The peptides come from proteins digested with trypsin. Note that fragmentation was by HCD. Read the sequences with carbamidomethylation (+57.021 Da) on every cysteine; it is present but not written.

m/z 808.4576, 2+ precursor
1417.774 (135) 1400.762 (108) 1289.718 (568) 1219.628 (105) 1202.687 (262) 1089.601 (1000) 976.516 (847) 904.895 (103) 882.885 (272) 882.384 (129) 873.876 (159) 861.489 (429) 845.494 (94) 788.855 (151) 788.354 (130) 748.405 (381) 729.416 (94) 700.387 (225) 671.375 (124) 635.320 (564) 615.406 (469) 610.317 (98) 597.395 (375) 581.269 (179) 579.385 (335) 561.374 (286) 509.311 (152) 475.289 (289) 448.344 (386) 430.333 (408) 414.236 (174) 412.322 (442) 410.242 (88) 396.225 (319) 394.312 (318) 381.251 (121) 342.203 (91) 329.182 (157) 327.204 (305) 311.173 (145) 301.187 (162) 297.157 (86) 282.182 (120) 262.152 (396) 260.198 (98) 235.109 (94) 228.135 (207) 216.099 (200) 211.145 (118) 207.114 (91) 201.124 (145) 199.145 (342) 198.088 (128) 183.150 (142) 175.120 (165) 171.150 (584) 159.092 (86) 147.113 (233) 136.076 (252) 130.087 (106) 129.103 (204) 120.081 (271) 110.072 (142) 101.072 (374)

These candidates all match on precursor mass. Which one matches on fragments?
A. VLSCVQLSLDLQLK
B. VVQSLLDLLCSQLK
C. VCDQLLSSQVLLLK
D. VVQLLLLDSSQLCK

Option B. For the b and y ions, the match counts are 2 for A, 14 for B, 2 for C and 6 for D.

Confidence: 0.99
Identified fragments: 101.072 -> Q immonium, 129.103 -> y1-H2O, 130.087 -> y1-NH3, 147.113 -> y1, 171.150 -> a2, 198.088 -> int. QS-H2O, 199.145 -> b2, 201.124 -> int. SL, 216.099 -> int. QS, 228.135 -> int. VQ, 260.198 -> y2, 311.173 -> int. QSL-H2O, 327.204 -> b3, 329.182 -> int. QSL, 342.203 -> int. LLD, 396.225 -> b4-H2O, 414.236 -> b4, 475.289 -> y4, 509.311 -> b5-H2O, 635.320 -> y5, 700.387 -> y12-H2O++, 748.405 -> y6, 861.489 -> y7, 976.516 -> y8, 1089.601 -> y9, 1202.687 -> y10, 1289.718 -> y11, 1400.762 -> y12-NH3, 1417.774 -> y12